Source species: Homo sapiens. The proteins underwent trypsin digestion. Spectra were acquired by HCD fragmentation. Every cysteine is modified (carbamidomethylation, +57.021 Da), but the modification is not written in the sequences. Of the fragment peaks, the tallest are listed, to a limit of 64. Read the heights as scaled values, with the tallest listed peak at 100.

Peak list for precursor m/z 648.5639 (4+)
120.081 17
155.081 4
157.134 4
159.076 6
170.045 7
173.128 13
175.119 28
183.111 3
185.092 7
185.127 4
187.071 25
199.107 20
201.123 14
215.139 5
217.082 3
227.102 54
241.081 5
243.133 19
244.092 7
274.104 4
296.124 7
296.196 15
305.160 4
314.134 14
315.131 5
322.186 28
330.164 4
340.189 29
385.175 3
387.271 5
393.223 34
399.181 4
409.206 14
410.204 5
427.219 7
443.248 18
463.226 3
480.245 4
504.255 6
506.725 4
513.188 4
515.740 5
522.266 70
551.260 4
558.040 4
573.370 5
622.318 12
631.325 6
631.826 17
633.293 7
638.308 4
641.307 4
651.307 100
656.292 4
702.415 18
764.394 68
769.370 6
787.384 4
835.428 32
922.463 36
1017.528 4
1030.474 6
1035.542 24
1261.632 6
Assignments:
mz,ion
120.081,imm. F
157.134,internal-AL-CO
159.076,internal-AS
173.128,a2
175.119,y1
183.111,b2-H2O
185.092,internal-SP
185.127,internal-AL
187.071,internal-EG
199.107,internal-PE-CO
201.123,b2
215.139,internal-LE-CO
217.082,internal-ES
227.102,internal-PE
243.133,internal-LE
244.092,internal-GEG
274.104,internal-SEG
296.124,internal-SPE-H2O
296.196,b3-H2O
305.160,y2-NH3
314.134,internal-SPE
315.131,internal-EGAG
322.186,y2
330.164,internal-SLE
340.189,internal-PEL
393.223,y3
427.219,internal-SPEL
443.248,b4
504.255,y4-H2O
522.266,y4
622.318,y11-H2O++
631.325,y11++
633.293,y5-H2O
641.307,b6-H2O
651.307,y5
764.394,y6
769.370,b8-H2O
787.384,b8
835.428,y7
922.463,y8
1017.528,y9-H2O
1030.474,b11
1035.542,y9
1261.632,y11
Interpretation: LSLESEGAGEGAAASPELSALEEAFR, firm, 99%
PTMs: none; Calculated mass: 2590.2399 Da; Error: -5.2 ppm; Source protein: Tubulin polymerization-promoting protein (TPPP, O94811)